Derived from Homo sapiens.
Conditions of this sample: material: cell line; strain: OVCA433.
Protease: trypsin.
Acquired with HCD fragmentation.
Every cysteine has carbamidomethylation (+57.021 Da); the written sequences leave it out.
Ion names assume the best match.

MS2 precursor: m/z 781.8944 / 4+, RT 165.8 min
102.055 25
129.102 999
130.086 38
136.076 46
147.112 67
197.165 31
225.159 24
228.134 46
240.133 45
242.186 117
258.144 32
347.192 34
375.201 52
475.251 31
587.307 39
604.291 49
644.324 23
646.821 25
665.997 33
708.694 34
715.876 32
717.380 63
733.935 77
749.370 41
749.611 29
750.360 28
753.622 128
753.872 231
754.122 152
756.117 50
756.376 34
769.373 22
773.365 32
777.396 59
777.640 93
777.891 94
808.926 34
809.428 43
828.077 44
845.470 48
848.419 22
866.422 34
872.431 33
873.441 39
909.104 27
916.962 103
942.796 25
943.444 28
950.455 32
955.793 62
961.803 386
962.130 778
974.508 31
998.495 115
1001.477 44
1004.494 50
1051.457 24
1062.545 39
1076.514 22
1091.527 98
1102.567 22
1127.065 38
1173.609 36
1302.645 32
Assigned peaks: 129.102 [y1-H2O+], 962.130 [y25+++ isotope], 961.803 [y25+++], 753.872 [y26++++ isotope], 754.122 [y26++++ 2nd isotope], 753.622 [y26++++], 242.186 [b2+], 998.495 [y17++], 916.962 [y16++], 777.891 [prec-NH3++++ isotope], 777.640 [prec-NH3++++], 147.112 [y1+], 717.380 [y6+], 777.396 [prec-H2O++++], 1004.494 [y26+++], 604.291 [y5+], 845.470 [y7+], 136.076 [Imm-Y], 1001.477 [b9+], 809.428 [y14++ isotope], 1062.545 [y18++], 873.441 [y15++], 587.307 [y10++], 1127.065 [y19++], 130.086 [y1-NH3+], 1173.609 [y10+], 347.192 [y3+], 808.926 [y14++], 708.694 [y18+++], 872.431 [b8+], 665.997 [y17+++], 258.144 [y2-H2O+], 715.876 [y12++], 1302.645 [y11+], 773.365 [b7+], 475.251 [y4+], 974.508 [y8+], 909.104 [y23+++], 942.796 [y24+++], 646.821 [b11++], 102.055 [Imm-E], 225.159 [b2-NH3+], 644.324 [b6+], 1102.567 [y9+]
Leading candidate: LKGTEDEVEKYSESVKEAQEKLEQAEK
Posterior probability: 99%
Formula: C133H218N34O52; Calculated monoisotopic mass: 3123.5459 Da; Precursor error: +0.8 ppm; Backbone bonds with an ion: 23 of 26; Protein match: Tropomyosin beta chain (TPM2, P07951); Position in protein: 50-76; Taxon: Homo sapiens